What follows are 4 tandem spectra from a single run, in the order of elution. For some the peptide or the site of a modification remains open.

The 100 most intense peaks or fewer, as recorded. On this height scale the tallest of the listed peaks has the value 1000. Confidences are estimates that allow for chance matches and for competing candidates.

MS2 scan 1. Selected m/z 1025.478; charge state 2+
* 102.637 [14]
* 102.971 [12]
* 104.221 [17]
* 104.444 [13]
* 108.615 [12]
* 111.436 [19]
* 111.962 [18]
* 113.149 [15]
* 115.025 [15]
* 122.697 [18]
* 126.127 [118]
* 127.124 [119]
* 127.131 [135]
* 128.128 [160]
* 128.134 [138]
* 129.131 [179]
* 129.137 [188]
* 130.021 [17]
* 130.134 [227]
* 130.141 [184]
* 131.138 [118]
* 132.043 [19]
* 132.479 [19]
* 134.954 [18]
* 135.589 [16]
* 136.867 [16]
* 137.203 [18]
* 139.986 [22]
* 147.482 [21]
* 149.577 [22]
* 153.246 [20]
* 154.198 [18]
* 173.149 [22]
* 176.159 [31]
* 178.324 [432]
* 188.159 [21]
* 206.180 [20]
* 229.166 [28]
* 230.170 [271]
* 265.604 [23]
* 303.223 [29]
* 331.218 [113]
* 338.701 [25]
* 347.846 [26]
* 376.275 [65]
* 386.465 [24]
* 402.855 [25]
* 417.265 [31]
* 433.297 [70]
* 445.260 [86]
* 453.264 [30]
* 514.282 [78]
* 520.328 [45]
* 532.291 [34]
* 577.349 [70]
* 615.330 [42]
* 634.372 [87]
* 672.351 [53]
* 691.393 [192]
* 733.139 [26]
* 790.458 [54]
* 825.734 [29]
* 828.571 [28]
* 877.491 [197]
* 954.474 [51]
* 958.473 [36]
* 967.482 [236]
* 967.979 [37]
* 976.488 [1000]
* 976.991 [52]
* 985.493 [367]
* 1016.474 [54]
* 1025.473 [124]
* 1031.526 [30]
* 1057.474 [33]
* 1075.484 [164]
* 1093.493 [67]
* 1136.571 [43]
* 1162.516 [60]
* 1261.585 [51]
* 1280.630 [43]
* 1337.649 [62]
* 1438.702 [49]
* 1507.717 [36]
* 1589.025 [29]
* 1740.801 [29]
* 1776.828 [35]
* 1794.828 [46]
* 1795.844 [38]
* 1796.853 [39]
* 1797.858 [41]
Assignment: [+229.1629]-TNST[+79.9663]GGSSGN[+0.9840]SVGGGSGK[+229.1629]
Confidence: good, 90%
Close rivals: nothing close
Molecular formula: C72[13C]8H135N22[15N]2O36P
Cleavages seen: 14 of 17
Residues the ladder does not order: G6-S7, S8-N10
Fragment annotation: 376.275 (y1), 433.297 (y2), 520.328 (y3), 577.349 (y4), 634.372 (y5), 691.393 (y6), 790.458 (y7), 877.491 (y8), 1136.571 (y11), 1280.630 (y13), 1337.649 (y14), 331.218 (b1), 445.260 (b2), 532.291 (b3), 1031.526 (y10-H2O), 1507.717 (y16-H3PO4), 514.282 (b3-H2O), 615.330 (b4-H3PO4), 672.351 (b5-H3PO4), 1075.484 (b10-H3PO4), 1162.516 (b11-H3PO4), 1261.585 (b12-H3PO4), 303.223 (a1), 417.265 (a2), 976.488 (precursor-H3PO4^2+), 1016.474 (precursor-H2O^2+), 1025.473 (precursor^2+), 230.170 (cleaved tag), 126.127 (reporter), 127.124 (reporter), 127.131 (reporter), 128.128 (reporter), 128.134 (reporter), 129.131 (reporter), 129.137 (reporter), 130.134 (reporter), 130.141 (reporter), 131.138 (reporter), 976.991 (precursor-H3PO4^2+ isotope)

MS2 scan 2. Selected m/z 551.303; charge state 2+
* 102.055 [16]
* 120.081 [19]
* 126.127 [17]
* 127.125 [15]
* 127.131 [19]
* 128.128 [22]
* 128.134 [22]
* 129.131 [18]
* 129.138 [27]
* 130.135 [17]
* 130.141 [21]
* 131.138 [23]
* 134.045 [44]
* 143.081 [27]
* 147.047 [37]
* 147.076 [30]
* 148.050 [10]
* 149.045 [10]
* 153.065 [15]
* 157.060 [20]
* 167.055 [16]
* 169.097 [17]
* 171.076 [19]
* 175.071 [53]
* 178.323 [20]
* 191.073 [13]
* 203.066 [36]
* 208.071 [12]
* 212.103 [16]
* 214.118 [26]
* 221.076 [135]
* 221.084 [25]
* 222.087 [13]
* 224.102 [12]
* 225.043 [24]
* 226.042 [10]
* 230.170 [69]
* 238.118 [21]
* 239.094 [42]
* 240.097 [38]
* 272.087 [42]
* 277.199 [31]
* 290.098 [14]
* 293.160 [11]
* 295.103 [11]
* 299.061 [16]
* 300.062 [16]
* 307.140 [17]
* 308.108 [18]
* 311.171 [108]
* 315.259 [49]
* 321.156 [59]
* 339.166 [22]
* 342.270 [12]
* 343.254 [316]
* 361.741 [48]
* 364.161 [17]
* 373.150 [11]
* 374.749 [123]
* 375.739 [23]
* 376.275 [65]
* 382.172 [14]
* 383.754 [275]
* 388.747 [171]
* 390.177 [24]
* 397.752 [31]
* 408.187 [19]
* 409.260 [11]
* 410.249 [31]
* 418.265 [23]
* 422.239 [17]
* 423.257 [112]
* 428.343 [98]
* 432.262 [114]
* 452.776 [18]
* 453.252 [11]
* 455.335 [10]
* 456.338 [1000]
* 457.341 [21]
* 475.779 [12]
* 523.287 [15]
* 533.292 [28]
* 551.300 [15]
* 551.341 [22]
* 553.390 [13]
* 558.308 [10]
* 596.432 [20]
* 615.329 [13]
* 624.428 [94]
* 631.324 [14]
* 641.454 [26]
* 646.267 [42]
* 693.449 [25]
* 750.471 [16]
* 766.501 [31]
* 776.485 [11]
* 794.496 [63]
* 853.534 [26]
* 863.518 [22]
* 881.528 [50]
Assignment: [+229.1629]-LIPAS[-18.0106]TSSD
Confidence: fair, 65%
Close rivals: [+229.1629]-LIPAST[-18.0106]SSD - speculative, 25%
The site of the modification is ambiguous.
Fragment annotation (top candidate): 134.045 (y1), 221.076 (y2), 308.108 (y3), 646.267 (y7), 343.254 (b1), 456.338 (b2), 553.390 (b3), 624.428 (b4), 693.449 (b5), 794.496 (b6), 881.528 (b7), 203.066 (y2-H2O), 290.098 (y3-H2O), 776.485 (b6-H2O), 863.518 (b7-H2O), 315.259 (a1), 428.343 (a2), 596.432 (a4), 766.501 (a6), 853.534 (a7), 551.300 (precursor^2+), 143.081 (S[-18.0106]T-CO internal), 147.076 (SS-CO internal), 153.065 (S[-18.0106]T-H2O internal), 157.060 (SS-H2O internal), 169.097 (PA internal), 171.076 (S[-18.0106]T internal), 175.071 (SS internal), 238.118 (PAS[-18.0106] internal), 339.166 (PAS[-18.0106]T internal), 230.170 (cleaved tag), 126.127 (reporter), 127.125 (reporter), 127.131 (reporter), 128.128 (reporter), 128.134 (reporter), 129.131 (reporter), 129.138 (reporter), 130.135 (reporter), 130.141 (reporter), 131.138 (reporter), 457.341 (b2 isotope)

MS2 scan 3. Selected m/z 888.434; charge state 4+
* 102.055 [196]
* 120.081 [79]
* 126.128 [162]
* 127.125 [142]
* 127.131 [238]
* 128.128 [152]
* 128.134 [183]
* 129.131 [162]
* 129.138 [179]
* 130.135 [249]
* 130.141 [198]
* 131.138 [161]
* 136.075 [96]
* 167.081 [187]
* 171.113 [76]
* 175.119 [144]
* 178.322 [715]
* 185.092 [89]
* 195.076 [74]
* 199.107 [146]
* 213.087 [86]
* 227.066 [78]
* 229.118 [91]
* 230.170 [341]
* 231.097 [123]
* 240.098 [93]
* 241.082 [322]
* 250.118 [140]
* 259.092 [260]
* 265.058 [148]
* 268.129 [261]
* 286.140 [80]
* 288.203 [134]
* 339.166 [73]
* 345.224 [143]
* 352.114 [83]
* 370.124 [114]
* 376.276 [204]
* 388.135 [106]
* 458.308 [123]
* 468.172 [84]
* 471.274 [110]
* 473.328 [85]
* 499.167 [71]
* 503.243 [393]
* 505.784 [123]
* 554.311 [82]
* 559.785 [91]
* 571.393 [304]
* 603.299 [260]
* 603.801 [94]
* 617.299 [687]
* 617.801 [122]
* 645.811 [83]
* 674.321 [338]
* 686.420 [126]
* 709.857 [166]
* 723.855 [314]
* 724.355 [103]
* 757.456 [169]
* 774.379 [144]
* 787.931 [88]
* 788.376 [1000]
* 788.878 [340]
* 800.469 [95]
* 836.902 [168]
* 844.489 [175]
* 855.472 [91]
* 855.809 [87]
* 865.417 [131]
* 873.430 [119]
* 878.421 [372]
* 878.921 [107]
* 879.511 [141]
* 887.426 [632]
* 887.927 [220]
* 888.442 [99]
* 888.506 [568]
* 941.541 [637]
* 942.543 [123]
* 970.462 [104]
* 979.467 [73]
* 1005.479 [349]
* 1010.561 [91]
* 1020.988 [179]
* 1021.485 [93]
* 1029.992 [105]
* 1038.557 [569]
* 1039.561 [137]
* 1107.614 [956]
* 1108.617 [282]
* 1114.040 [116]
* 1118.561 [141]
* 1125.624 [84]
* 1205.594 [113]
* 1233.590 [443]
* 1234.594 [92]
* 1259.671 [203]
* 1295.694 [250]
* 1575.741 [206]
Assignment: [+229.1629]-RDTSSNDIN[+0.9840]GGVEPTPSTVSTPS[+79.9663]PSADLLGLR
Confidence: good, 90%
Close rivals: nothing close
Molecular formula: C142[13C]4H242N40[15N]O59P
Cleavages seen: 20 of 31
Residues the ladder does not order: R1-D7, T15-S17, V19-T21, P22-S23
Fragment annotation: 175.119 (y1), 288.203 (y2), 345.224 (y3), 458.308 (y4), 571.393 (y5), 686.420 (y6), 757.456 (y7), 844.489 (y8), 941.541 (y9), 471.274 (y9^2+), 1205.594 (y11), 603.299 (y11^2+), 1005.479 (b7), 503.243 (b7^2+), 1118.561 (b8), 559.785 (b8^2+), 1233.590 (b9), 617.299 (b9^2+), 645.811 (b10^2+), 674.321 (b11^2+), 723.855 (b12^2+), 1575.741 (b13), 788.376 (b13^2+), 836.902 (b14^2+), 979.467 (b17^2+), 1029.992 (b18^2+), 1010.561 (y10-H3PO4), 505.784 (y10-H3PO4^2+), 1107.614 (y11-H3PO4), 554.311 (y11-H3PO4^2+), 1295.694 (y13-H3PO4), 873.430 (b6-NH3), 878.421 (b15-H2O^2+), 970.462 (b17-H2O^2+), 1020.988 (b18-H2O^2+), 1114.040 (b20-H2O^2+), 167.081 (PS-H2O internal), 171.113 (LG internal), 185.092 (PS internal), 199.107 (PT internal), 229.118 (DI internal), 265.058 (PS[+79.9663] internal), 286.140 (IN[+0.9840]G internal), 102.055 (imm. E), 230.170 (cleaved tag), 126.128 (reporter), 127.125 (reporter), 127.131 (reporter), 128.128 (reporter), 128.134 (reporter), 129.131 (reporter), 129.138 (reporter), 130.135 (reporter), 130.141 (reporter), 131.138 (reporter), 603.801 (y11^2+ isotope), 617.801 (b9^2+ isotope), 724.355 (b12^2+ isotope), 788.878 (b13^2+ isotope), 878.921 (b15-H2O^2+ isotope), 942.543 (y9 isotope), 1021.485 (b18-H2O^2+ isotope), 1108.617 (y11-H3PO4 isotope), 1234.594 (b9 isotope)

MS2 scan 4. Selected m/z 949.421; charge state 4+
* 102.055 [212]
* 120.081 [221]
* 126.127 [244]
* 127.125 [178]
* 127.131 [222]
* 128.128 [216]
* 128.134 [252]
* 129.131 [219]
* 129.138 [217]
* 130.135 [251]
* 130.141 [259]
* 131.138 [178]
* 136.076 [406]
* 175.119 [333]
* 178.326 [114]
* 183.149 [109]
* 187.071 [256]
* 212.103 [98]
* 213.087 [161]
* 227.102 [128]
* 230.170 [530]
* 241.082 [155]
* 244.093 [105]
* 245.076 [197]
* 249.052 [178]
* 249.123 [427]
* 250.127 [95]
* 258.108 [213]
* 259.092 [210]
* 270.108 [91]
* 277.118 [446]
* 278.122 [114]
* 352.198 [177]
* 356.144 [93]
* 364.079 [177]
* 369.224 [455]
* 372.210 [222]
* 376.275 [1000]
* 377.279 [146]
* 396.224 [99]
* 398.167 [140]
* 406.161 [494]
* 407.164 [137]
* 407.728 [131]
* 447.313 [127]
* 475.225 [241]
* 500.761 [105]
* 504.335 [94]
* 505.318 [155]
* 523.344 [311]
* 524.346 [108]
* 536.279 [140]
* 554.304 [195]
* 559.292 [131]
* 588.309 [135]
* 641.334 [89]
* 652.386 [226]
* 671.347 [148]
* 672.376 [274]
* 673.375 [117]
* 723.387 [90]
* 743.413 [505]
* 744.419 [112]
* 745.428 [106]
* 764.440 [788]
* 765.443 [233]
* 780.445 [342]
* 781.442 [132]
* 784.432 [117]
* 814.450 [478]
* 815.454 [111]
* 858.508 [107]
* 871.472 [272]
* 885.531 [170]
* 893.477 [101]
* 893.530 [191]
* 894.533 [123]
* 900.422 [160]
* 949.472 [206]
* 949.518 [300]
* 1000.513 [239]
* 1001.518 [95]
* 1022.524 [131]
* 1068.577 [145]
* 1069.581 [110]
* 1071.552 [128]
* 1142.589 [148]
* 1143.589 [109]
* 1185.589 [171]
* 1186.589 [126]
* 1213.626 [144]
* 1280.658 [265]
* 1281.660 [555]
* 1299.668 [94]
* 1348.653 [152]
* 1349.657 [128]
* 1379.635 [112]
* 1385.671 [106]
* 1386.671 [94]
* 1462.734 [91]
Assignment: [+229.1629]-EAELAAGEAAAGDST[+79.9663]PGSS[+79.9663]PSSLYYEEPLGQPPR at M+1
Confidence: speculative, 25%
Close rivals: [+229.1629]-EAELAAGEAAAGDSTPGS[+79.9663]S[+79.9663]PSSLYYEEPLGQPPR at M+1 - speculative, 10%; [+229.1629]-EAELAAGEAAAGDS[+79.9663]TPGSS[+79.9663]PSSLYYEEPLGQPPR at M+1 - speculative, 10%; [+229.1629]-EAELAAGEAAAGDSTPGSS[+79.9663]PS[+79.9663]SLYYEEPLGQPPR at M+1 - speculative, 10%
The site of the modification is ambiguous.
Fragment annotation (top candidate): 175.119 (y1), 369.224 (y3), 554.304 (y5), 764.440 (y7), 893.477 (y8), 1022.524 (y9), 1185.589 (y10), 1348.653 (y11), 559.292 (b3), 672.376 (b4), 743.413 (b5), 814.450 (b6), 871.472 (b7), 1000.513 (b8), 1071.552 (b9), 1142.589 (b10), 1213.626 (b11), 1385.671 (b13), 352.198 (y3-NH3), 244.093 (AGD internal), 258.108 (AGE internal), 356.144 (EEP internal), 396.224 (PLGQ internal), 102.055 (imm. E), 136.076 (imm. Y), 230.170 (cleaved tag), 126.127 (reporter), 127.125 (reporter), 127.131 (reporter), 128.128 (reporter), 128.134 (reporter), 129.131 (reporter), 129.138 (reporter), 130.135 (reporter), 130.141 (reporter), 131.138 (reporter), 673.375 (b4 isotope), 744.419 (b5 isotope), 745.428 (b5 2nd isotope), 765.443 (y7 isotope), 815.454 (b6 isotope), 1001.518 (b8 isotope), 1143.589 (b10 isotope), 1186.589 (y10 isotope), 1349.657 (y11 isotope), 1386.671 (b13 isotope)

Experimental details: Biological source: Mus musculus. The proteins had been digested by trypsin. Tandem mass spectra were obtained on Orbitrap Fusion Lumos.